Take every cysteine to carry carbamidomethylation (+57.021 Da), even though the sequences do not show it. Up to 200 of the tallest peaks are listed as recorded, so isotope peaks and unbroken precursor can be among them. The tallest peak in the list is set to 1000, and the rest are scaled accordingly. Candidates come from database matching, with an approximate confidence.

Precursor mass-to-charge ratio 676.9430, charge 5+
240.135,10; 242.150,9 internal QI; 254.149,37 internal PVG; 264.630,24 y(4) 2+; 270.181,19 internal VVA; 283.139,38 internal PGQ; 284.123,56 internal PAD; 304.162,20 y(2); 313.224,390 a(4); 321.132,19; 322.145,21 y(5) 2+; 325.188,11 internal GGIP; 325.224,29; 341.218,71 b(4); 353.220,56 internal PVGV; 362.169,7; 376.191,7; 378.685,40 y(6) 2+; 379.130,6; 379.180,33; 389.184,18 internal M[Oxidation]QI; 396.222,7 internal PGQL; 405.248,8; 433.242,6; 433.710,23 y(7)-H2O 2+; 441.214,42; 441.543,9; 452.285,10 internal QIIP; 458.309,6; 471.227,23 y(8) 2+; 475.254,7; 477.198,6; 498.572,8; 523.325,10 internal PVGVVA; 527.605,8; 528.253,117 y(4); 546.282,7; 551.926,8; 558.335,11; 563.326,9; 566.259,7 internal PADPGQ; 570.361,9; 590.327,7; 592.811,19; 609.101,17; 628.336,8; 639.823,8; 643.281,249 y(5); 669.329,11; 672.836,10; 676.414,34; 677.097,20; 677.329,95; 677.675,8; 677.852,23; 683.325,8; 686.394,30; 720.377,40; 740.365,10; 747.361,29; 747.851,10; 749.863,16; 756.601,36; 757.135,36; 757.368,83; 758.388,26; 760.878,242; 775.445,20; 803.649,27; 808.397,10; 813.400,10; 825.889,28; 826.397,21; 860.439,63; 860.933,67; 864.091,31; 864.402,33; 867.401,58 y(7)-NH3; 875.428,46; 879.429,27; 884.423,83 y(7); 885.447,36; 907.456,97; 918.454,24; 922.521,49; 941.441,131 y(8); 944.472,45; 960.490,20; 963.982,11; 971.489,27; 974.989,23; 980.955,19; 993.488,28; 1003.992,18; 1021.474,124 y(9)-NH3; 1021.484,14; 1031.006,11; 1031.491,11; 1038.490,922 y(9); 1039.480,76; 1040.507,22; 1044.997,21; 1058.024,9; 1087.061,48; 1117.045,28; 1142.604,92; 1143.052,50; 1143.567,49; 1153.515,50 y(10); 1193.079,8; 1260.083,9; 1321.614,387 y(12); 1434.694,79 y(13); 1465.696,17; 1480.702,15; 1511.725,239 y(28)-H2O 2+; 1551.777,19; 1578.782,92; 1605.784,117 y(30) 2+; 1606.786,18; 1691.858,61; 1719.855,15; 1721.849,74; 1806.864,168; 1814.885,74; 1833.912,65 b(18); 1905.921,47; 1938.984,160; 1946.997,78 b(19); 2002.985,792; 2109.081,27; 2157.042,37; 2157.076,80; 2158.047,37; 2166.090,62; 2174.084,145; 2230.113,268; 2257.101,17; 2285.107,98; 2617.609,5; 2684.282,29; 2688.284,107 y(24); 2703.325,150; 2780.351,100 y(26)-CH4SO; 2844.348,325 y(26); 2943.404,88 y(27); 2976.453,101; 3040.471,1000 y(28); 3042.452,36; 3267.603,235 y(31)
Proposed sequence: LGGIPVGVVAVETQTVM[Oxidation]QIIPADPGQLDSHER, carrying a calcium ion in place of two protons (+37.947 Da) at an undetermined site (85%)
Precursor neutral mass: 3379.679 Da

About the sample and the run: Species: Arabidopsis thaliana. Proximity labeling (TurboID) was used to identify proteins near the glutaredoxin-like protein ROXY9/CEPD in Arabidopsis roots, to understand how CEPDs activate nitrogen starvation response genes through TGA1/TGA4 transcription factors. Roots from UBQ10:HA2-TurboID-ROXY9 lines (cepd quadruple mutant background) and a UBQ10:HA2-TurboID control line, grown under full-nutrition or full-to-low nitrogen transfer regimes, were biotin-labeled in 4 independent experiments. The sample: strain: Col-0; material: root; treatment: biotin 150 µM, 1 h; extract: streptavidin pull-down of biotinylated proteins. The digestion used trypsin. Instrument of acquisition: Q Exactive HF. Peaks come from MaxQuant's processed lists, in which most multiply charged fragments are given as 1+.